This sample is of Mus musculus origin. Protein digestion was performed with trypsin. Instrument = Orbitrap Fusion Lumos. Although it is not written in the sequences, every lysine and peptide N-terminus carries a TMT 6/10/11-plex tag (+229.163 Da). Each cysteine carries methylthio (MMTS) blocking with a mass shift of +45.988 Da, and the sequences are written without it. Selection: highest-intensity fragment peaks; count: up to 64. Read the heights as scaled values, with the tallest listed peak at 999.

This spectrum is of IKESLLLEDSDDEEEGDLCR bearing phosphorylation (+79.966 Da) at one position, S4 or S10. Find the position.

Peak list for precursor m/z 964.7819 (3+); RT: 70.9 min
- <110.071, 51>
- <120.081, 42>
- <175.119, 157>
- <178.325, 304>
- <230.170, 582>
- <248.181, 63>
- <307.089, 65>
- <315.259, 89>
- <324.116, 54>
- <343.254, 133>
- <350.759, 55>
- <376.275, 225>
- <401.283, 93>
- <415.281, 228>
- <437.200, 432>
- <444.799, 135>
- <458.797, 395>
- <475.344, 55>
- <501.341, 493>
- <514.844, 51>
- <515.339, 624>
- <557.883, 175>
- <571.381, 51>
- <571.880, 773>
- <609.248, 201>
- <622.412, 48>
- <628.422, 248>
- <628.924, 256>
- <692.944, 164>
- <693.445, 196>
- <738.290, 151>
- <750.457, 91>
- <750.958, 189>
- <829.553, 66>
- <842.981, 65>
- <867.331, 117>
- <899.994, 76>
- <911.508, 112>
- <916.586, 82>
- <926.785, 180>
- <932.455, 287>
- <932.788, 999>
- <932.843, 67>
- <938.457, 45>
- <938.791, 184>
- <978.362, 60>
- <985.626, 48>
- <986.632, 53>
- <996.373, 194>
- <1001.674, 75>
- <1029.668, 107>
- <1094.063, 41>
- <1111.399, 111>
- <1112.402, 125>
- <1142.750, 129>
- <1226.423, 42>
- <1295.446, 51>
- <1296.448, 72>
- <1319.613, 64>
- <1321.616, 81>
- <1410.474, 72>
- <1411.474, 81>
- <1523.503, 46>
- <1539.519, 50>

The ion evidence from b4^2 at 458.797, b5^2 at 515.339 and b6^2 at 571.880 matches a modified S10 and not a modification on S4. The position is S10, as in IKESLLLEDS[Phospho]DDEEEGDLCR.

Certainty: 0.99
Fragment annotation: 175.12 = y1 | 324.12 = y2 | 437.20 = y3 | 609.25 = y5 | 738.29 = y6 | 867.33 = y7 | 996.37 = y8 | 1111.40 = y9 | 1226.42 = y10 | 343.25 = b1 | 350.76 = b2^2 | 829.55 = b3 | 415.28 = b3^2 | 916.59 = b4 | 458.80 = b4^2 | 1029.67 = b5 | 515.34 = b5^2 | 1142.75 = b6 | 571.88 = b6^2 | 628.42 = b7^2 | 692.94 = b8^2 | 750.46 = b9^2 | 307.09 = y2-NH3 | 978.36 = y8-H2O | 1295.45 = y11-H3PO4 | 1410.47 = y12-H3PO4 | 1539.52 = y13-H3PO4 | 899.99 = b12-H3PO4^2 | 315.26 = a1 | 1001.67 = a5 | 230.17 = tag ion | 628.92 = b7^2+i | 693.45 = b8^2+i | 1112.40 = y9+i | 1296.45 = y11-H3PO4+i | 1411.47 = y12-H3PO4+i